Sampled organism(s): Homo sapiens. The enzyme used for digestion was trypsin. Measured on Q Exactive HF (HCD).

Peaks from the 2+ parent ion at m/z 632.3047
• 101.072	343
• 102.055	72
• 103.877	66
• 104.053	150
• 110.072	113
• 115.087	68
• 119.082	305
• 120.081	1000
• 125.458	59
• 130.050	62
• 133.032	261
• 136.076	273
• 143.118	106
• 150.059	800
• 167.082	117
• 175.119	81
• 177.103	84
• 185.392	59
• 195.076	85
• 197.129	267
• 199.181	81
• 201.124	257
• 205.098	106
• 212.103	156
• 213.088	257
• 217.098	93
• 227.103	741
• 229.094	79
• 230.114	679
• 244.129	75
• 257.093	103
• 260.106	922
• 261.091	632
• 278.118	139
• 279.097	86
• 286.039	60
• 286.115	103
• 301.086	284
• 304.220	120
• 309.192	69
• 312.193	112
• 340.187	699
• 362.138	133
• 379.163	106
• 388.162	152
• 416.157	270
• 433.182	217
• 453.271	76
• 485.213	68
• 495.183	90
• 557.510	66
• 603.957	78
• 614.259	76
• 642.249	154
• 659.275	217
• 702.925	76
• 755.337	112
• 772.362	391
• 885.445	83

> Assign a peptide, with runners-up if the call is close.
FGGGNPELLTQM
Assignment confidence: 0.99

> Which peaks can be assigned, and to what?
101.072 imm(Q), 102.055 imm(E), 104.053 imm(M), 120.081 imm(F), 150.059 y1, 177.103 a2, 205.098 b2, 229.094 internal GGN, 260.106 y2-H2O, 261.091 y2-NH3, 278.118 y2, 286.115 internal GGGN, 340.187 internal PEL, 362.138 y3-NH3, 379.163 y3, 416.157 b5-NH3, 433.182 b5, 453.271 internal PELL, 642.249 b7-NH3, 659.275 b7, 755.337 b8-NH3, 772.362 b8, 885.445 b9

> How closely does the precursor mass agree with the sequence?
Taking 632.3055 as the calculated m/z, the error equals -1.3 ppm.

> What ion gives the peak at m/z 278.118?
The peak at m/z 278.118 is assigned to y2, which represents the last 2 residues (QM), charge 1+.

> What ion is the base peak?
It is imm(F) at m/z 120.081: the immonium ion of phenylalanine.

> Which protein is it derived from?
Trifunctional enzyme subunit alpha, mitochondrial (HADHA, P40939), residues 611 to 622.